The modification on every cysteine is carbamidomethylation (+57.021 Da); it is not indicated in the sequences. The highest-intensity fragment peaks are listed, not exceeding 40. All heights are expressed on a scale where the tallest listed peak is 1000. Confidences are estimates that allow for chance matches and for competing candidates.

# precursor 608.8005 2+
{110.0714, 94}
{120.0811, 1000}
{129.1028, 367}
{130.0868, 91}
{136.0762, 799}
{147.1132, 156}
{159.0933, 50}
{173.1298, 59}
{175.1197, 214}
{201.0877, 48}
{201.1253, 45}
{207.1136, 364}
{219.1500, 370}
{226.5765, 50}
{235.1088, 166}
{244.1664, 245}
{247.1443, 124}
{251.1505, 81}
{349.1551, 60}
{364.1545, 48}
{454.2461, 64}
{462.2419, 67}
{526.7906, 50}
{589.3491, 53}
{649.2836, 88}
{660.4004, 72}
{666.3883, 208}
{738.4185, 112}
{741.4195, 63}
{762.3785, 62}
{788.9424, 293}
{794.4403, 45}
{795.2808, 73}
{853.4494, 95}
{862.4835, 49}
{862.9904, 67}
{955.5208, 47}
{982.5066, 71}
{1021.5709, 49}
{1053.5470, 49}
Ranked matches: {"YAESFEFVPK": "probable, 90%"}
PTMs: none
Elemental formula: C59H81N11O17
Precursor mass error: +4.3 ppm
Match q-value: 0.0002
Protein match: T-complex protein 1 subunit theta (CCT8, Q94K05)
Measured neutral mass: 1215.586 Da
Residues the ladder does not order: Y1-A2, S4-V8
Fragment ions: 147.1132 [y_1 +K], 244.1664 [y_2 +P], 853.4494 [y_7], 235.1088 [b_2 +YA], 364.1545 [b_3 +E], 129.1028 [y_1-H2O], 130.0868 [y_1-NH3], 207.1136 [a_2], 201.0877 [internal AE], 219.1500 [internal FV-CO], 247.1443 [internal FV], 120.0811 [immonium F], 136.0762 [immonium Y]

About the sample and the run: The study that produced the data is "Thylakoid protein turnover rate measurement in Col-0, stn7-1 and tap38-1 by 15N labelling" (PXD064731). Organism(s): Arabidopsis thaliana. Enzyme: trypsin. Spectra were recorded on Orbitrap Exploris 240 using HCD fragmentation.